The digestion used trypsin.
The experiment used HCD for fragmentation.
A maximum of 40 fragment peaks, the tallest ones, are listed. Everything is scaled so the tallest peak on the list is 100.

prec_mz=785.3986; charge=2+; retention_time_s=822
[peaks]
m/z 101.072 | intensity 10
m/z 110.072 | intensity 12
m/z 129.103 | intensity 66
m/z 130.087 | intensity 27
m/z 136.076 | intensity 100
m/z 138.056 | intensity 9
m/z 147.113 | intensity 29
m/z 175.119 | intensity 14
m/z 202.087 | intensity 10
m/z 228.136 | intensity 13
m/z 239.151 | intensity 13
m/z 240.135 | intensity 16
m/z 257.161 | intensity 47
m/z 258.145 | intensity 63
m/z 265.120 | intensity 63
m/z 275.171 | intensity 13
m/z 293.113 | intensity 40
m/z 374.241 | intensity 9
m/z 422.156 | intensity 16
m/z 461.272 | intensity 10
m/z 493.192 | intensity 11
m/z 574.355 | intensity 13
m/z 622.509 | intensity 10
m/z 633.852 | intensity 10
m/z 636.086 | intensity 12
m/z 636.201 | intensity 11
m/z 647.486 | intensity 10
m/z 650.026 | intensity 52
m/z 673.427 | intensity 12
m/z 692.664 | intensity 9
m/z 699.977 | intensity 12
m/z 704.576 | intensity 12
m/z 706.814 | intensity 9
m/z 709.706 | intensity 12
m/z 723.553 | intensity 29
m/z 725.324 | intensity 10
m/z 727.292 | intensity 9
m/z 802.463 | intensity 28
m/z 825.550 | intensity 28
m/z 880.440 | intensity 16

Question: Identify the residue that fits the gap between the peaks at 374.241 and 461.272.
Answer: The separation is 87.031, consistent with serine (S) at residue mass 87.032.

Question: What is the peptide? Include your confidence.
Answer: YEEAM[Oxidation]KEVLSVQK (0.99)

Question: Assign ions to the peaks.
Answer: 101.072 imm(Q), 129.103 y1-H2O, 130.087 y1-NH3, 136.076 imm(Y), 147.113 y1, 228.136 int(VQ), 257.161 y2-H2O, 258.145 y2-NH3, 265.120 a2, 275.171 y2, 293.113 b2, 374.241 y3, 422.156 b3, 461.272 y4, 493.192 b4, 574.355 y5, 673.427 y6, 802.463 y7

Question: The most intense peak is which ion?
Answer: m/z 136.076 corresponds to imm(Y), i.e. the immonium ion of tyrosine.